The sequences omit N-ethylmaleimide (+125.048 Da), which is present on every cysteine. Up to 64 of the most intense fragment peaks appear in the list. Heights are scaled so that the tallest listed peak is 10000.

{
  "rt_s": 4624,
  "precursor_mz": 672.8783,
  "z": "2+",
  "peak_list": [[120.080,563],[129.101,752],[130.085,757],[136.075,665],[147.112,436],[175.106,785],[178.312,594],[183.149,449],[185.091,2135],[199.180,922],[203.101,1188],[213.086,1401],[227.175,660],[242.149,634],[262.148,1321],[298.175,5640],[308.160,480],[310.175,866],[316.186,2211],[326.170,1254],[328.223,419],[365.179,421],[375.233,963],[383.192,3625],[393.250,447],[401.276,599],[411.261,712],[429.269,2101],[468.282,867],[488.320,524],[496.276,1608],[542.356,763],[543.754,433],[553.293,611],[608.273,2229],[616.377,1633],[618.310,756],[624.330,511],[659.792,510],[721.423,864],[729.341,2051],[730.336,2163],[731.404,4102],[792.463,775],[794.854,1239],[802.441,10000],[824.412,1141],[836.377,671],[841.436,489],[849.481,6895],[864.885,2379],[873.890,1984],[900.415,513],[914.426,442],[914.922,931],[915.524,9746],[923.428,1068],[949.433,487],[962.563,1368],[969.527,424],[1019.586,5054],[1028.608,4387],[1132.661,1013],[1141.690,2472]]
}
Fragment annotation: 147.112 [y1+], 310.175 [y2+], 721.423 [y6+], 792.463 [y7+], 849.481 [y8+], 962.563 [y9+], 1019.586 [y10+], 1132.661 [y11+], 213.086 [b2+], 326.170 [b3+], 383.192 [b4+], 496.276 [b5+], 553.293 [b6+], 624.330 [b7+], 129.101 [y1-H2O+], 130.085 [y1-NH3+], 308.160 [b3-H2O+], 365.179 [b4-H2O+], 185.091 [a2+], 298.175 [a3+], 468.282 [a5+], 242.149 [IGA internal], 136.075 [Y immonium]
Best hit: DPLGIGAIAQVYK (0.99)
PTMs: none
Molecular formula: C62H101N15O18
Neutral mass: 1343.742 Da

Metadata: Species in the dataset: Yarrowia lipolytica and Rhodotorula toruloides. Experimental condition: strain: IFO0880; material: cells; method: label-free data-dependent acquisition, Orbitrap Fusion Lumos. The proteins had been digested by trypsin. MS2 fragmentation method: HCD.